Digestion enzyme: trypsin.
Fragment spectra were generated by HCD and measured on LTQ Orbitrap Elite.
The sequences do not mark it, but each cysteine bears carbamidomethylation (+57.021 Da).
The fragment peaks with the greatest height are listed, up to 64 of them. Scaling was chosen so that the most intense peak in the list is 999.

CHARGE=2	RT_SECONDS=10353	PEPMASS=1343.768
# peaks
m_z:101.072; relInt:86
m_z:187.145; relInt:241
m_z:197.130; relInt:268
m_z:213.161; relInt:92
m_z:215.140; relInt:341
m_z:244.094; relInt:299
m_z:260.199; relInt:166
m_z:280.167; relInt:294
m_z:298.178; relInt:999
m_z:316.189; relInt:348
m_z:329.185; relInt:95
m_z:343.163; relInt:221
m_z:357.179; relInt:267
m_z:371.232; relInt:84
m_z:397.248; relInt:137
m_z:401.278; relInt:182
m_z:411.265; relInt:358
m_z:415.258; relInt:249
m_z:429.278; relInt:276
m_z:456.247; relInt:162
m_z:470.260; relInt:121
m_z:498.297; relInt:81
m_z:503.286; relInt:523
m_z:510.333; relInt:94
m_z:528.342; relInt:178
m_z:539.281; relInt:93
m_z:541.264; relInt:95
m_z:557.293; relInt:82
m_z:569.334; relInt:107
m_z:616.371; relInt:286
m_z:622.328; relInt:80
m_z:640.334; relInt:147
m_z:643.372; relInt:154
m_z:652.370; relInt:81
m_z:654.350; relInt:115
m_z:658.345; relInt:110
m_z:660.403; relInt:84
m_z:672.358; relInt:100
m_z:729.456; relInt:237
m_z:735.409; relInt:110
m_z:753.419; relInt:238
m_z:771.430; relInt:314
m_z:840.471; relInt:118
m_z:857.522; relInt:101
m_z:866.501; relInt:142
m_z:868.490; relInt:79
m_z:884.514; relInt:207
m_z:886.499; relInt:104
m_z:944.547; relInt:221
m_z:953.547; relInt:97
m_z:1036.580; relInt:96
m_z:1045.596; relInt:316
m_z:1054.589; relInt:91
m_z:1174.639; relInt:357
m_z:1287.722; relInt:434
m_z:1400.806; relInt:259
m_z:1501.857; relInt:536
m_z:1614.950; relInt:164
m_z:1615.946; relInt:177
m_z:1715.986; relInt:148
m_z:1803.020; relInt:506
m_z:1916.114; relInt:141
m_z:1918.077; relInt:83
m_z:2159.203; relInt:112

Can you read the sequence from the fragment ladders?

The precursor has m/z 1343.768 and charge 2+, which gives a neutral mass of 2685.521 Da.

y ladder, read from the C-terminal end, beginning with water plus a proton (19.018):
y2 260.199: +241.181 = maybe K + L/I; order not shown
y4 503.286: +243.087 = maybe D + Q, or E + N, or G + W; order not shown
y5 616.371: +113.085 = L/I
y6 729.456: +113.085 = L/I
y7 857.522: +128.066 = Q
y8 944.547: +87.025 = S
y9 1045.596: +101.049 = T
y10 1174.639: +129.043 = E
y11 1287.722: +113.083 = L/I
y12 1400.806: +113.084 = L/I
y13 1501.857: +101.051 = T
y14 1614.950: +113.093 = L/I
y15 1715.986: +101.036 = T
y16 1803.020: +87.034 = S
y17 1916.114: +113.094 = L/I
y19 2159.203: +243.089 = maybe D + Q, or E + N, or G + W; order not shown
Delta (MH+ - last y): 527.33 = residues left unassigned

Stepping through the b ions from the N-terminus, beginning from a proton (1.007):
b2 215.140: +214.133 = maybe L/I + T; order not shown
b3 316.189: +101.049 = T
b4 429.278: +113.089 = L/I
b5 528.342: +99.064 = V
b6 643.372: +115.030 = D
b7 771.430: +128.058 = Q
b8 884.514: +113.084 = L/I

Reading, N- to C-terminus: [214.133]TLVDQLSTLTLLETSQLL[243.087][241.181] (unresolved stretches are given as masses). L = Leu or Ile.

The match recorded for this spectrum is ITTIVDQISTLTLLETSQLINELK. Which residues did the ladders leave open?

- IT: calculated 214.132, observed 214.133
- NE: calculated 243.086, observed 243.087
- LK: calculated 241.179, observed 241.181
The whole peptide comes to 2685.505 Da, against 2685.521 measured.

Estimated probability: 0.99
Labelled peaks:
m/z 101.07: imm Q
m/z 187.15: a2
m/z 197.13: b2-H2O
m/z 213.16: internal IV
m/z 215.14: b2
m/z 244.09: internal DQ
m/z 260.20: y2
m/z 298.18: b3-H2O
m/z 316.19: b3
m/z 329.19: internal QIS
m/z 343.16: internal VDQ
m/z 357.18: internal DQI
m/z 371.23: y3-H2O
m/z 401.28: a4
m/z 411.27: b4-H2O
m/z 415.26: internal TTIV
m/z 429.28: b4
m/z 456.25: internal IVDQ
m/z 503.29: y4
m/z 510.33: b5-H2O
m/z 528.34: b5
m/z 616.37: y5
m/z 643.37: b6
m/z 729.46: y6
m/z 753.42: b7-H2O
m/z 771.43: b7
m/z 857.52: y7
m/z 866.50: b8-H2O
m/z 884.51: b8
m/z 944.55: y8
m/z 1045.60: y9
m/z 1054.59: b10-H2O
m/z 1174.64: y10
m/z 1287.72: y11
m/z 1400.81: y12
m/z 1501.86: y13
m/z 1614.95: y14
m/z 1615.95: y14 M+1
m/z 1715.99: y15
m/z 1803.02: y16
m/z 1916.11: y17
m/z 2159.20: y19